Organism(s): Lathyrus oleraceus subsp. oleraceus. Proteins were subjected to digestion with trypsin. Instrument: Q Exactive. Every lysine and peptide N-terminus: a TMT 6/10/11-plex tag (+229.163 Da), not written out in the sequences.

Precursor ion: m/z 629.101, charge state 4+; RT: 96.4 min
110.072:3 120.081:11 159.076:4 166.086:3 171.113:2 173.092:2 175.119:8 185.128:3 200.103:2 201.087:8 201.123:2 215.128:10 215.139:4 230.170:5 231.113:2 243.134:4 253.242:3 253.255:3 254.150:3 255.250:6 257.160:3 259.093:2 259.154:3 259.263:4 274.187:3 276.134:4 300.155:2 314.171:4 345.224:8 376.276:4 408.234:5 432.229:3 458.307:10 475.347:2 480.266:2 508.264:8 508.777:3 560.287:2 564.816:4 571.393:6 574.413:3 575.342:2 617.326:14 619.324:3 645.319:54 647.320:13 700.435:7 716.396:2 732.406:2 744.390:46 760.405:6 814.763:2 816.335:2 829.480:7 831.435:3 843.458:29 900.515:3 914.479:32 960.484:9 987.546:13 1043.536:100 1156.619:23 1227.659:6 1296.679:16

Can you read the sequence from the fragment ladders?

Precursor: m/z 629.101; charge: 4+; neutral mass: 2512.375 Da.

y ions in order from the C-terminus, measured from water plus a proton (19.018):
y1 175.119: +156.101 = R
y2 274.187: +99.068 = V
y3 345.224: +71.037 = A
y4 458.307: +113.083 = L/I
y5 571.393: +113.086 = L/I
y6 700.435: +129.042 = E
y7 829.480: +129.045 = E
y8 900.515: +71.035 = A
y9 987.546: +87.031 = S
Gap from the last y ion to MH+: 1525.84 = unidentified residues

Take a proton (1.007) as the start and read the b series from the N-terminus:
b2 508.264: +507.257 = a gap that may be D + Y, or F + M, or M + M(+15.99), after taking off the terminal +229.16 (this step gives no order)
b3 645.319: +137.055 = H
b4 744.390: +99.071 = V
b5 843.458: +99.068 = V
b7 1043.536: +200.078 = a gap that may be A + E, or C + P (this step gives no order)
b8 1156.619: +113.083 = L/I
b9 1227.659: +71.040 = A

Joining the ladders at b 1227.659 and y 987.546: 299.18 = unidentified residues

From these steps alone: [gap 507.257]HVV[gap 200.078]LA[gap 299.18]SAEELLAVR. Any L could be I.

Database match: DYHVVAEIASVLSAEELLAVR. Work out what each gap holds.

The gap of 507.257 is [TMT6plex]-DY, calculated 507.253.
The gap of 200.078 is AE, calculated 200.080.
The gap of 299.18 is SVL, calculated 299.185.
Its calculated mass is 2512.374 Da, and the precursor gives 2512.375.

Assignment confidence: very high
Matched peaks:
110.072	H immonium
159.076	internal-AS
171.113	internal-VA
173.092	internal-AE-CO
175.119	y1
185.128	internal-IA
201.087	internal-AE
201.123	internal-LS
215.139	internal-EI-CO
230.170	tag ion
243.134	internal-EI
257.160	y2-NH3
259.093	internal-EE
274.187	y2
300.155	internal-VAE
314.171	internal-AEI
345.224	y3
458.307	y4
480.266	a2
508.264	b2
571.393	y5
617.326	a3
645.319	b3
700.435	y6
716.396	a4
744.390	b4
829.480	y7
843.458	b5
900.515	y8
987.546	y9
1043.536	b7
1156.619	b8
1227.659	b9
1296.679	b10-H2O